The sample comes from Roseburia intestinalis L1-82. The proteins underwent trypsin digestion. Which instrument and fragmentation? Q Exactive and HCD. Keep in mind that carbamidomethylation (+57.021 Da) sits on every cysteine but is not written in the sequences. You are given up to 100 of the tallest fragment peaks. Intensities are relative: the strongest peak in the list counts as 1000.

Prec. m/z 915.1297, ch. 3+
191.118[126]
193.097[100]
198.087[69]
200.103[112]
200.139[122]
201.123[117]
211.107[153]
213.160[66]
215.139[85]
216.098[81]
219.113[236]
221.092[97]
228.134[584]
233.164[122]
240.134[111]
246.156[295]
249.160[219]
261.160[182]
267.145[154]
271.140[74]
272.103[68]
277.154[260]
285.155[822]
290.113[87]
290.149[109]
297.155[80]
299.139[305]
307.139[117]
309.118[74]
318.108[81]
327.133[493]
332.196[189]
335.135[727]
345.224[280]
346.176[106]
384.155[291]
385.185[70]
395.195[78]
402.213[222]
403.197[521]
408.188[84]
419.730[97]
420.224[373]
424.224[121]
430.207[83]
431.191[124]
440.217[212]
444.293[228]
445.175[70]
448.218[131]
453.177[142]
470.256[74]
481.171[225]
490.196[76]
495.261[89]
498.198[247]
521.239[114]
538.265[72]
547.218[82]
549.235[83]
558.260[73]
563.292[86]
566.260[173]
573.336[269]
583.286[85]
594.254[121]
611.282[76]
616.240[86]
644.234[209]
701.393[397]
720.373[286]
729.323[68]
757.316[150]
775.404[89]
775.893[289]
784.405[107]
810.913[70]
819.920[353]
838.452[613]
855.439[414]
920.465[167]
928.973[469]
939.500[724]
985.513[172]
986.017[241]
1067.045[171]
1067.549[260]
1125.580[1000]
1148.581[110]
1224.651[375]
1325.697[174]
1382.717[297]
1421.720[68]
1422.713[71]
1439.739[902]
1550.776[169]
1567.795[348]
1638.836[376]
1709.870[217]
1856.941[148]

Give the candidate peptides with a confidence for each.
INGYYYLFAAQGGTVWTHQEVVAR
P(correct): 0.99

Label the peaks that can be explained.
internal FA-CO at 191.12, internal GY-CO at 193.10, internal GGT-H2O at 198.09, internal AQ at 200.10, a2 at 200.14, internal TV at 201.12, b2-NH3 at 211.11, internal GGT at 216.10, internal FA at 219.11, internal GY at 221.09, b2 at 228.13, internal LF-CO at 233.16, y2 at 246.16, internal YL-CO at 249.16, internal LF at 261.16, b3-H2O at 267.15, internal AAQ at 271.14, internal YL at 277.15, b3 at 285.16, internal FAA at 290.15, internal YY-CO at 299.14, internal YY at 327.13, internal LFA at 332.20, internal NGY at 335.14, y3 at 345.22, internal GYY at 384.16, y7++ at 419.73, a4 at 420.22, internal YLF at 424.22, b4-H2O at 430.21, b4-NH3 at 431.19, internal YYL at 440.22, y4 at 444.29, b4 at 448.22, y8++ at 470.26, internal YYY at 490.20, internal YLFA at 495.26, internal NGYY at 498.20, internal GYYY at 547.22, y9++ at 563.29, y5 at 573.34, a5 at 583.29, b5-NH3 at 594.25, b5 at 611.28, y6 at 701.39, y13++ at 720.37, b6-NH3 at 757.32, y14-H2O++ at 775.40, y14-NH3++ at 775.89, y14++ at 784.41, y15-H2O++ at 810.91, y15++ at 819.92, y7 at 838.45, y16++ at 855.44, y17-NH3++ at 920.47, y17++ at 928.97, y8 at 939.50, y18++ at 985.51, y18++ 13C at 986.02, y19++ at 1067.05, y19++ 13C at 1067.55, y9 at 1125.58, y20++ at 1148.58, y10 at 1224.65, y11 at 1325.70, y12 at 1382.72, y13-H2O at 1421.72, y13-NH3 at 1422.71, y13 at 1439.74, y14-NH3 at 1550.78, y14 at 1567.80, y15 at 1638.84, y16 at 1709.87, y17 at 1856.94

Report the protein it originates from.
Beta-xylosidase (xynB_2, C7GHZ8), residues 195 to 218.

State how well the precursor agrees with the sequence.
+4.3 ppm, based on a calculated m/z of 915.1258.